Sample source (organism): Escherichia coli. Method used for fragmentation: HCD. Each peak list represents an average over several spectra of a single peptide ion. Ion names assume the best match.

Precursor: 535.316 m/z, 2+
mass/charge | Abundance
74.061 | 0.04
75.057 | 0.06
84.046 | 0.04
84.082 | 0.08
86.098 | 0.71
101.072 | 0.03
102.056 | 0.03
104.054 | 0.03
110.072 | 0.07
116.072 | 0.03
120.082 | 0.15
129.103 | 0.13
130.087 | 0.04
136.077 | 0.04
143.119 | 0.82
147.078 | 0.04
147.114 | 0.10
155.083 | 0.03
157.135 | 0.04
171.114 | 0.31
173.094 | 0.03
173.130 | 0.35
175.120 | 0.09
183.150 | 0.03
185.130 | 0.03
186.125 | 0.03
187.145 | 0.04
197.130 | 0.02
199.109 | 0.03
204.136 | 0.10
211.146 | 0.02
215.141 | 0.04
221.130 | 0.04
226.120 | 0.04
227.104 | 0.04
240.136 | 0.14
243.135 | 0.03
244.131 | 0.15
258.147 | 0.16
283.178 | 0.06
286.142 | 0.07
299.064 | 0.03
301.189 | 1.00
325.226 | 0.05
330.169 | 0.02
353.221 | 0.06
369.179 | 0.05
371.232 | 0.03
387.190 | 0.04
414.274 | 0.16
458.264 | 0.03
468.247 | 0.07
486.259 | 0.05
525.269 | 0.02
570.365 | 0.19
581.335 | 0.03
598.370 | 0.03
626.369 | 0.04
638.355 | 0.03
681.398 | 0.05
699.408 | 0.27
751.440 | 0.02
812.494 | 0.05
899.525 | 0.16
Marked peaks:
* 147.11 = y1 +K
* 204.14 = y2 +G
* 301.19 = y3 +P
* 414.27 = y4 +L
* 570.37 = y6 +GV
* 699.41 = y7 +E
* 812.49 = y8 +I
* 899.53 = y9 +S
* 171.11 = b2 +GI
* 258.15 = b3 +S
* 371.23 = b4 +I
* 129.10 = y1-H2O
* 130.09 = y1-NH3
* 186.13 = y2-H2O
* 283.18 = y3-H2O
* 681.40 = y7-H2O
* 240.14 = b3-H2O
* 353.22 = b4-H2O
* 638.36 = b7-H2O
* 751.44 = b8-H2O
* 143.12 = a2
* 155.08 = PG internal
* 183.15 = LP-CO internal
* 211.15 = LP internal
* 215.14 = IE-CO internal
* 243.14 = IE internal
* 286.14 = EGV internal
* 330.17 = SIE internal
* 387.19 = SIEG internal
* 84.05 = Imm-E-H2O
* 84.08 = Imm-K-NH3
* 86.10 = Imm-L/I
* 102.06 = Imm-E
Best candidate: GISIEGVLPGK
Reliability: very strong
Mods: none; Calculated mass: 1068.6179 Da; Intensity explained: 74%; Cleavages seen: 8 of 10